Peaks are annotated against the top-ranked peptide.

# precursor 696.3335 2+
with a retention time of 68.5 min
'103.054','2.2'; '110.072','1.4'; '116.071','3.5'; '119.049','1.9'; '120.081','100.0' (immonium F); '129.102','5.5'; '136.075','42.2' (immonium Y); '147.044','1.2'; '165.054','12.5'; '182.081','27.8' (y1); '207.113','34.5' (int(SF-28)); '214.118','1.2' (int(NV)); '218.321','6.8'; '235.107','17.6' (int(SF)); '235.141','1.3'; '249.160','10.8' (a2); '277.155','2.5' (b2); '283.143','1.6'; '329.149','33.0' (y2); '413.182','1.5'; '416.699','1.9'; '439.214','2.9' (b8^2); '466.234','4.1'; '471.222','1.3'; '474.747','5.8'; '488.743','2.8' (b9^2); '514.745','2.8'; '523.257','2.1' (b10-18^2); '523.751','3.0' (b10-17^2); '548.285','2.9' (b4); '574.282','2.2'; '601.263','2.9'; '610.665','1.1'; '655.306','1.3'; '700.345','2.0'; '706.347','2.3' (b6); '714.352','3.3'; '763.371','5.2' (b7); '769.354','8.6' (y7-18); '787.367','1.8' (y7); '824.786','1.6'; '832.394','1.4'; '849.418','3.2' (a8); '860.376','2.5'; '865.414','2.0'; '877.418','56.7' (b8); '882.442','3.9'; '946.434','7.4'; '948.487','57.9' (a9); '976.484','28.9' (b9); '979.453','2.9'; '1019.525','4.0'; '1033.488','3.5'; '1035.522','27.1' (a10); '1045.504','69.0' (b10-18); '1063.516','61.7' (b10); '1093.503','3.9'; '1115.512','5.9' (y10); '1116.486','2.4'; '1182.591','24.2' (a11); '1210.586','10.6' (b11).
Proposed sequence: YLDRGTGNVSFY
Certainty: confident
Formula: C63H90N16O20 | Share of listed intensity explained: 86% | Cleavages seen: 9 of 11 | Taxon: Homo sapiens | Precursor neutral mass: 1390.652 Da | Order not shown by the fragments: Y1-L2, D3-R4

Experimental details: Organism(s): Homo sapiens. Conditions of this sample: extract: MHC class I immunoprecipitated peptides. The analysis was done without digesting the sample with a protease. Instrument: orbitrap.